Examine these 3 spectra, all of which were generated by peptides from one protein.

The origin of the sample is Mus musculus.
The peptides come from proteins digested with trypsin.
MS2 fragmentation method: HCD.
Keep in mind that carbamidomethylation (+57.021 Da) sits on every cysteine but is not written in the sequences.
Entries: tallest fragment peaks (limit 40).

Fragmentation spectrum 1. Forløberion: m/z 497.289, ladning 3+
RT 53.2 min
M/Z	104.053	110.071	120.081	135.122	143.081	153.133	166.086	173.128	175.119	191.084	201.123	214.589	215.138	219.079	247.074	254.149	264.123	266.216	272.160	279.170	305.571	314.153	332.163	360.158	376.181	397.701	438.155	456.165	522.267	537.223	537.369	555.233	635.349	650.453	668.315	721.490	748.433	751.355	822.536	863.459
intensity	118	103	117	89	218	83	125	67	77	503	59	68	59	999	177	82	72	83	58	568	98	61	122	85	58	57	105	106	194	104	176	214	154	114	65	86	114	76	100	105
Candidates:
- HGCTVLTALGTILK[+6.0201] (firm)
Ions assigned:
ion	m/z
Imm-H	110.071
y1-H2O	135.122
y1	153.133
int(LGT-H2O)	254.149
y2	266.216
int(LGT)	272.160
b7-H2O++	376.181
b4-H2O	438.155
b4	456.165
b5-H2O	537.223
y5	537.369
b5	555.233
y6	650.453
b6	668.315
y7	721.490
b7-H2O	751.355
y8	822.536

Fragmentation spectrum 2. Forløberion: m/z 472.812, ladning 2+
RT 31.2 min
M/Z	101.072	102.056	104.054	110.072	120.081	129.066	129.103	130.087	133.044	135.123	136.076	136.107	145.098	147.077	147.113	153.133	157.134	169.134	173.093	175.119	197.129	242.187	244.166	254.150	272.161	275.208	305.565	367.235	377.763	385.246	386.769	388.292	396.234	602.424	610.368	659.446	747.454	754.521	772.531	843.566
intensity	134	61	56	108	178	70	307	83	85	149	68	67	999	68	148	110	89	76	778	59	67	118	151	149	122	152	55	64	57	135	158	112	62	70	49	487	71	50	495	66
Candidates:
- TALGTILKK (firm)
Ions assigned:
ion	m/z
y1-H2O	129.103
y1-NH3	130.087
a2	145.098
y1	147.113
b2	173.093
int(LK)	242.187
int(LGT-H2O)	254.150
int(LGT)	272.161
y2	275.208
y7-H2O++	377.763
int(LGTI)	385.246
y7++	386.769
y3	388.292
y5	602.424
y6	659.446
y7-H2O	754.521
y7	772.531
y8	843.566

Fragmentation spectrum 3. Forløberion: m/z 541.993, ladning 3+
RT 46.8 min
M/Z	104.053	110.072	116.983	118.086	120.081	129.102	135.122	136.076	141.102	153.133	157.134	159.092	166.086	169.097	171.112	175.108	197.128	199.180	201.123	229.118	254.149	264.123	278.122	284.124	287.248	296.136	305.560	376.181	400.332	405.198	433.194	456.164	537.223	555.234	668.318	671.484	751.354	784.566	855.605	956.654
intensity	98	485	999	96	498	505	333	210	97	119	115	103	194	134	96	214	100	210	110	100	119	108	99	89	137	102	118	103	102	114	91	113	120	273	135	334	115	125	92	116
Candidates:
- HGCTVLTALGTILK[+6.0201]K[+6.0201] (firm)
Ions assigned:
ion	m/z
Imm-H	110.072
y1-H2O	135.122
y1	153.133
b5++	278.122
y2	287.248
b7-H2O++	376.181
y3	400.332
b4	456.164
b5-H2O	537.223
b5	555.234
b6	668.318
y6	671.484
b7-H2O	751.354
y7	784.566
y8	855.605
y9	956.654

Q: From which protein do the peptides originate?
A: Myoglobin (Mb, P04247).

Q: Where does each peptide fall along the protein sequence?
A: HGCTVLTALGTILK (65-78), HGCTVLTALGTILKK (65-79), TALGTILKK (71-79).

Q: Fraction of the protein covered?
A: Coverage 10% (15/154 residues).